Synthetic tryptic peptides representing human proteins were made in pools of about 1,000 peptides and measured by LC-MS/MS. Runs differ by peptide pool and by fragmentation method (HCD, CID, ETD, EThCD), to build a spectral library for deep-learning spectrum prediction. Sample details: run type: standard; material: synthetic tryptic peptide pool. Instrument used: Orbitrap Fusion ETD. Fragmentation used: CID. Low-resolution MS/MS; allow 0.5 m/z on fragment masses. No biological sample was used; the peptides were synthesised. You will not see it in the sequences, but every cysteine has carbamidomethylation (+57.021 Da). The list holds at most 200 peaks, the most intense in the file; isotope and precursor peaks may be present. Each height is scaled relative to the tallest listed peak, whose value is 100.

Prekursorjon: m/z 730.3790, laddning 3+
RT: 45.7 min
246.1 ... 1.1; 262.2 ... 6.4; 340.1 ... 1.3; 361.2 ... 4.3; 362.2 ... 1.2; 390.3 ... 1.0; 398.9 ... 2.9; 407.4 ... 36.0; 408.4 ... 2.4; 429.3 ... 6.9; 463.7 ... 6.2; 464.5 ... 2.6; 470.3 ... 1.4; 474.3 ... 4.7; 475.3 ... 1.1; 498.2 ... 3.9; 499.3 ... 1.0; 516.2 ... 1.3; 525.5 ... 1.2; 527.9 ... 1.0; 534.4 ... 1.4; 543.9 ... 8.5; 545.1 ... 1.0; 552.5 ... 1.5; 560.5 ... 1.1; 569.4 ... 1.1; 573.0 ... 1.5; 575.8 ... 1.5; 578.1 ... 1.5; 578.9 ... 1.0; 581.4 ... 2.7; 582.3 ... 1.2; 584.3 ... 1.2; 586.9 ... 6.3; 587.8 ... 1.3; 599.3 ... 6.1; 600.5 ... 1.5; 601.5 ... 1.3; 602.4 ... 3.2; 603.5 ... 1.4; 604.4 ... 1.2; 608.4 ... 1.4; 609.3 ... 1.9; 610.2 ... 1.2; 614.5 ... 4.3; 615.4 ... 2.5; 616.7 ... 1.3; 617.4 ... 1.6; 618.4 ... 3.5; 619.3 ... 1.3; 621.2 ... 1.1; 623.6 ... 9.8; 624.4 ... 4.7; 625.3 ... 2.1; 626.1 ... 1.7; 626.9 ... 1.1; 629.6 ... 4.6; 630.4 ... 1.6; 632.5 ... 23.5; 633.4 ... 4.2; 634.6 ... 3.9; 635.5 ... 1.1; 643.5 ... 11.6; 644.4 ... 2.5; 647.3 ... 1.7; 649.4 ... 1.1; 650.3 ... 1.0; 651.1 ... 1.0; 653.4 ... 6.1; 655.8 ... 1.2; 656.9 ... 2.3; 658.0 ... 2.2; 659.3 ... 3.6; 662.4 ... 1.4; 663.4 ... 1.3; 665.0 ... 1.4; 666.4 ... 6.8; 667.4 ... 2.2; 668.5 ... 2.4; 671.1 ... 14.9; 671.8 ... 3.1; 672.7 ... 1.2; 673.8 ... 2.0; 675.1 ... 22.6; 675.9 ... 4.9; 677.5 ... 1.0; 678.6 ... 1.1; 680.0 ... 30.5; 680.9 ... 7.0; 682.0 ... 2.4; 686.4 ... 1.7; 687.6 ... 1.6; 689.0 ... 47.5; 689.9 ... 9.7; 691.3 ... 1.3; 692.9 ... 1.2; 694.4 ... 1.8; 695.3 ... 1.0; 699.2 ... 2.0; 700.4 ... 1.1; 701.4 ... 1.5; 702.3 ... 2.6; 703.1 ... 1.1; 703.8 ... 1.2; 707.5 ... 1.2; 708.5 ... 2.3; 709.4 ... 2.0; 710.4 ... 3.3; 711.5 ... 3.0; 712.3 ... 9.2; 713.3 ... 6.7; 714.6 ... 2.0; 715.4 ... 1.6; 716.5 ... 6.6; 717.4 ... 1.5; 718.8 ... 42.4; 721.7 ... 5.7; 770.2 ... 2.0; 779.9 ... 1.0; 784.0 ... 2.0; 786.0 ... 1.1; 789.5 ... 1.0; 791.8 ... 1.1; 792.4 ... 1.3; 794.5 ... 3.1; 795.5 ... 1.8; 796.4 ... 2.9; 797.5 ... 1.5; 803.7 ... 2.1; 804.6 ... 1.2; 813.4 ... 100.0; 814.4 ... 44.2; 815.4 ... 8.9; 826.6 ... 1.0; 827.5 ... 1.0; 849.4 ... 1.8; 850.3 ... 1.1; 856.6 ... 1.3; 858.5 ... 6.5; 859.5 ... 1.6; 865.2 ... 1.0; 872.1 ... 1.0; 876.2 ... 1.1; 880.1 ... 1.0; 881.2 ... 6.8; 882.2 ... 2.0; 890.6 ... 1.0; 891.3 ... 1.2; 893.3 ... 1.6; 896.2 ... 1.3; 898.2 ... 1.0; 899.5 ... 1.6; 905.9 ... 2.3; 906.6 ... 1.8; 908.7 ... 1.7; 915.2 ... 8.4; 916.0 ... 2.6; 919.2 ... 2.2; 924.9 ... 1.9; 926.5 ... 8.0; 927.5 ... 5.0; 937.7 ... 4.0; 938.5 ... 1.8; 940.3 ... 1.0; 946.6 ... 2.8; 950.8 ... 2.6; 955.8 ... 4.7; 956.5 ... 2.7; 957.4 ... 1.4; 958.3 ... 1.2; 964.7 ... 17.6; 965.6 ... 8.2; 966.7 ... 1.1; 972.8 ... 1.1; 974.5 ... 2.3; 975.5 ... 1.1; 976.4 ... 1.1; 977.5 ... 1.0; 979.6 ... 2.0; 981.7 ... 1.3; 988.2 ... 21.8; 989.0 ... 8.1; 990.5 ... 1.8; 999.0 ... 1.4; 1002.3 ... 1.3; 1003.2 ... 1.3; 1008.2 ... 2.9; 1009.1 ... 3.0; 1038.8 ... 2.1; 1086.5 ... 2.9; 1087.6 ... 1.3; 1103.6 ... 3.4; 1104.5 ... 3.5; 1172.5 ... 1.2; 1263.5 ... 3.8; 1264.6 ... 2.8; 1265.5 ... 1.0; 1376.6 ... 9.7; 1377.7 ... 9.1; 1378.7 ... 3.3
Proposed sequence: LTTIGHFGFECLPNQLVSR
Est. probability: 0.99
PTMs: only the fixed ones; Molecular formula: C98H153N27O28S; Error: +2.4 ppm; Cleavages seen: 12 of 18; Cleavage: one end was not made by the enzyme; Residues whose order the peaks leave open: L1-T2, T3-I4, G5-F7, G8-F9, S18-R19
Interpreted peaks: y7 (813.4) | b12^2 (689.0) | y7 M+1 (814.4) | y7^2 (407.4) | b12-H2O^2 (680.0) | b11^2 (632.5) | y17^2 (988.2) | b17^2 (964.7) | b11-H2O^2 (623.6) | b12 (1376.6) | b12 M+1 (1377.7) | y9^2 (543.9) | b16^2 (915.2) | y8 (926.5) | b4 (429.3) | y6 (716.5) | b15^2 (858.5) | y2 (262.2) | y8 M+1 (927.5) | y4 (474.3) | y3 (361.2) | b11 (1263.5) | b10 (1103.6) | y12^2 (710.4) | y5 (602.4) | b14^2 (794.5) | y9 (1086.5) | y7-NH3 (796.4) | b11 M+1 (1264.6) | b9 (974.5) | y6 M+1 (717.4) | y7-NH3 M+1 (797.5) | y5 M+1 (603.5) | y9 M+1 (1087.6) | y3 M+1 (362.2) | b9 M+1 (975.5) | y4 M+1 (475.3)